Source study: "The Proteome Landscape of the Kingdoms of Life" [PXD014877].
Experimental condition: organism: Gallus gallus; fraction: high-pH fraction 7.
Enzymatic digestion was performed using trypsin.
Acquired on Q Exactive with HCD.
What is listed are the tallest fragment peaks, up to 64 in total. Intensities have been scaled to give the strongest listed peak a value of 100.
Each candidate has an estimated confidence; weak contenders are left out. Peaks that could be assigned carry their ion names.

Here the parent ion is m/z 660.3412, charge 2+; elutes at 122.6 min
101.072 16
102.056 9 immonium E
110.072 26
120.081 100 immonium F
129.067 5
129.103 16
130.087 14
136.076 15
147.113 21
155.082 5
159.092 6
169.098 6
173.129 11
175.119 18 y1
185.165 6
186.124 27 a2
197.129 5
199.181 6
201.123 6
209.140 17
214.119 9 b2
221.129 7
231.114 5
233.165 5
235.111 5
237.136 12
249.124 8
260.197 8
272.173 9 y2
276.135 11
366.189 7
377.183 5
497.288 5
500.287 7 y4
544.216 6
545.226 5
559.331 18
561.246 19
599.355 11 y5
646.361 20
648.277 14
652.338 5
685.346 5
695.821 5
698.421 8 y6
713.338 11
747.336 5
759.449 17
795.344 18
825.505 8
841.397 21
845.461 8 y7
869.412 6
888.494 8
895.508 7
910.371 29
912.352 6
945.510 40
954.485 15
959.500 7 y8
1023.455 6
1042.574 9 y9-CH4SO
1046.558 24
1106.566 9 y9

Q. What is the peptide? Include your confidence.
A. NVFNM(+15.99)VVEVPR (99%)

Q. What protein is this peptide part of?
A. inorganic diphosphatase (PPA1, A0A8V0ZLD1, Gallus gallus), residues 44 to 54 (not unique: other genes encoding it, 1).

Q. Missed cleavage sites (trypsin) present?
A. There are none.

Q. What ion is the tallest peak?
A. The ion immonium F accounts for m/z 120.081: the immonium ion of phenylalanine.

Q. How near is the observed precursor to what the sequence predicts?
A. The error is -1.9 ppm relative to the theoretical m/z of 660.3425.